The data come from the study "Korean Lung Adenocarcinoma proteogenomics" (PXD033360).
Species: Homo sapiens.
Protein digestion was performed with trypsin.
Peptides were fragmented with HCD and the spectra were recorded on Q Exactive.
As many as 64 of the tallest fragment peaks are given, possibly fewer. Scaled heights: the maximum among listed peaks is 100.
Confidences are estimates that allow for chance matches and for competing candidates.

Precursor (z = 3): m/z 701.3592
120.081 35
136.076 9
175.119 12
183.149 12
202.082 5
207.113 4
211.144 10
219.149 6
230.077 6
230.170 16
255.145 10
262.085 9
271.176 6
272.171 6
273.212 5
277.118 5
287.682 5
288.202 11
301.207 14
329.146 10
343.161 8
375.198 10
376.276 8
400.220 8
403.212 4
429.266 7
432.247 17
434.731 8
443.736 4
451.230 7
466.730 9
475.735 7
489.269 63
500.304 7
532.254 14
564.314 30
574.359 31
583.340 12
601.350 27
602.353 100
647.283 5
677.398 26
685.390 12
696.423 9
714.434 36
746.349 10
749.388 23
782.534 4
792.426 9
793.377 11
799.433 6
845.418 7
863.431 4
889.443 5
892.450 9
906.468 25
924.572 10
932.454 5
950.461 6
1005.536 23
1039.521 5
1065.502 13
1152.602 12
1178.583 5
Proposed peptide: [TMT6plex]-AMGIM[Oxidation]NSFVNDIFERI
Chance of being right: 99%
Other contenders: nothing close
PTMs: a TMT 6/10/11-plex tag on the N-terminus and oxidation on M5
Theoretical neutral mass: 2101.0539 Da
Error: +0.9 ppm
Bonds covered: 13 of 15
Order taken from the database: F13-E14, R15-I16
Peaks accounted for:
* 120.08 = immonium F
* 202.08 = int(NS)
* 230.08 = int(ND)
* 230.17 = intact tag
* 262.09 = int(M[Oxidation]N)
* 271.18 = y2-NH3
* 273.21 = a1
* 277.12 = int(FE)
* 288.20 = y2
* 301.21 = b1
* 329.15 = int(VND)
* 343.16 = int(NDI)
* 400.22 = y3-NH3
* 432.25 = b2
* 489.27 = b3
* 564.31 = y4
* 574.36 = a4
* 602.35 = b4
* 677.40 = y5
* 685.39 = b5-CH4SO
* 749.39 = b5
* 792.43 = y6
* 799.43 = b6-CH4SO
* 845.42 = b6-H2O
* 863.43 = b6
* 889.44 = y7-NH3
* 906.47 = y7
* 932.45 = b7-H2O
* 950.46 = b7
* 1005.54 = y8
* 1152.60 = y9
* 1178.58 = b9-H2O